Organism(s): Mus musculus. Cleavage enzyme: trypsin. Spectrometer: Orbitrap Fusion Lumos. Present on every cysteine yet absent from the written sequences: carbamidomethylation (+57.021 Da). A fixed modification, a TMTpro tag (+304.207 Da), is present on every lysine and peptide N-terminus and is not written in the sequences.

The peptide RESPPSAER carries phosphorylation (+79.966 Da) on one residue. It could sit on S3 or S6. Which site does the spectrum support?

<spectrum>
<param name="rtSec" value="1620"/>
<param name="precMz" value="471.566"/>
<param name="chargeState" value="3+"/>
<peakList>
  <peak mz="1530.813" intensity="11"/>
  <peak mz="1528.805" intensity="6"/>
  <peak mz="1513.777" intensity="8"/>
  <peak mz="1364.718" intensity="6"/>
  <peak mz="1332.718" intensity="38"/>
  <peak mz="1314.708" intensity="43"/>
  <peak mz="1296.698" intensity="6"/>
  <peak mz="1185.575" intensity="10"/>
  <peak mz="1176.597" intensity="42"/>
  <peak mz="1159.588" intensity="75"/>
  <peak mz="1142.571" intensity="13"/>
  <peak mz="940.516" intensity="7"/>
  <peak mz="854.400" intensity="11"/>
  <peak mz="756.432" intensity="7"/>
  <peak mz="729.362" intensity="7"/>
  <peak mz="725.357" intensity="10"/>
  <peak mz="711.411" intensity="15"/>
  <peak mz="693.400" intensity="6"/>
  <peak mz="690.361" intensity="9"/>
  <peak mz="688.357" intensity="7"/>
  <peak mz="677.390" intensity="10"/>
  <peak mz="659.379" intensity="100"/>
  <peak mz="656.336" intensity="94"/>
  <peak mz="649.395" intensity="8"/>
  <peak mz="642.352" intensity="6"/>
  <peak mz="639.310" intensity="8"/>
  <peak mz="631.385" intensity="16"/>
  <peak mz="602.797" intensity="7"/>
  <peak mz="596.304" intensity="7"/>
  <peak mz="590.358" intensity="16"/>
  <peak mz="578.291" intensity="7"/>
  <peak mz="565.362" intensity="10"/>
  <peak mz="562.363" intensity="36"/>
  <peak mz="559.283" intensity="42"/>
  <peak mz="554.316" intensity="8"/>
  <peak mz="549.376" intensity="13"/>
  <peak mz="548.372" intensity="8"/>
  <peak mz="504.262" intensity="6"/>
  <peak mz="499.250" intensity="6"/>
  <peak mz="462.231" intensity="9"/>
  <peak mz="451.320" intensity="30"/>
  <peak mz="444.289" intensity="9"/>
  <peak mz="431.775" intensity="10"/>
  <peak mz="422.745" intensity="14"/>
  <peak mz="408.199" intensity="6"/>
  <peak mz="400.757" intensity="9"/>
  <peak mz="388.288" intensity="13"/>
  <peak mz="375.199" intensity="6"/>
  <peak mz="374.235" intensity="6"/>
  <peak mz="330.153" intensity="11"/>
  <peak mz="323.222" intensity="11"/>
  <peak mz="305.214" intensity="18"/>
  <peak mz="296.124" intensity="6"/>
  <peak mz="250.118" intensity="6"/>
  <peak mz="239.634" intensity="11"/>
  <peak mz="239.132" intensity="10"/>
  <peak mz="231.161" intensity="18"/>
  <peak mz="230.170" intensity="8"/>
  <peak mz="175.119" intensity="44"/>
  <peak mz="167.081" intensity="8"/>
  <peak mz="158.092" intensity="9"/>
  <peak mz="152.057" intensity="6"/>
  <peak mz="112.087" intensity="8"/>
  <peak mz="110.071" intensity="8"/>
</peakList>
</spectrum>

The modification is on S3: RES[Phospho]PPSAER. There is a fit between y4 at 462.231, y5 at 559.283 and y6 at 656.336 and S3, and none between y4 at 462.231, y5 at 559.283 and y6 at 656.336 and S6.

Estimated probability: 99%
Ion assignments:
112.09,Imm-R-NH3
158.09,y1-NH3
175.12,y1
231.16,b1^2+
305.21,whole tag
375.20,y3
462.23,y4
559.28,y5
562.36,a2
590.36,b2
639.31,y6-NH3
656.34,y6
659.38,b3-H3PO4
725.36,y7-H3PO4
729.36,a3
756.43,b4-H3PO4
940.52,b6-H3PO4